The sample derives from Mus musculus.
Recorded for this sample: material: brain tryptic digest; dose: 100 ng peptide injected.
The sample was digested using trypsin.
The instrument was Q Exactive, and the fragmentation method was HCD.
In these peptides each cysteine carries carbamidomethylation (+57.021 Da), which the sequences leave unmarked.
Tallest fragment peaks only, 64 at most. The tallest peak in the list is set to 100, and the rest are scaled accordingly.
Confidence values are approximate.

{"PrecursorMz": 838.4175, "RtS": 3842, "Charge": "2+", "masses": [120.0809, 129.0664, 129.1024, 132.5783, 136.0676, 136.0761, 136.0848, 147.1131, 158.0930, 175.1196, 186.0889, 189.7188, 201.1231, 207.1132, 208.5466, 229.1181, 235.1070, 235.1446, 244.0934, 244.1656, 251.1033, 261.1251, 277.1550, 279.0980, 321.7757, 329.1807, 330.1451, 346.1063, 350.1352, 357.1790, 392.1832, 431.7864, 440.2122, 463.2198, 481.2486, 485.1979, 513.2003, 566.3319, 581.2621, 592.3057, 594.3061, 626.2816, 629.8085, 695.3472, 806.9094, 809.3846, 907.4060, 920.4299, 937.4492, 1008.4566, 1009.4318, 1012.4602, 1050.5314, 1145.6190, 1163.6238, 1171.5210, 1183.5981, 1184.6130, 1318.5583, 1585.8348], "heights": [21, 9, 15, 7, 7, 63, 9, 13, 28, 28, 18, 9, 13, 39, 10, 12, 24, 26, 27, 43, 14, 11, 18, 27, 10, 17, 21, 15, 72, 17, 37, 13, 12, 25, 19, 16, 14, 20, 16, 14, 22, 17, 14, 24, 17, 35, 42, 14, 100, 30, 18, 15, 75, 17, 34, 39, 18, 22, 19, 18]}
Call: AYDYLIQNTSFANR
ID confidence: secure
Modifications: none
Molecular formula: C75H110N20O24
Calculated monoisotopic mass: 1674.8002 Da
Error: +12.1 ppm
Bonds covered: 9 of 13
Source protein: Tripeptidyl-peptidase 2 (Tpp2, Q64514)
Organism: Mus musculus
Observed mass: 1674.820 Da
Peaks accounted for: 120.0809 = imm F, 136.0761 = imm Y, 158.0930 = y1-NH3, 175.1196 = y1, 186.0889 = AN internal, 207.1132 = a2, 235.1070 = b2, 251.1033 = YD-CO internal, 277.1550 = YL internal, 279.0980 = YD internal, 350.1352 = b3, 392.1832 = DYL internal, 513.2003 = b4, 594.3061 = y5, 626.2816 = b5, 695.3472 = y6, 809.3846 = y7, 920.4299 = y8-NH3, 937.4492 = y8, 1050.5314 = y9, 1145.6190 = y10-H2O, 1163.6238 = y10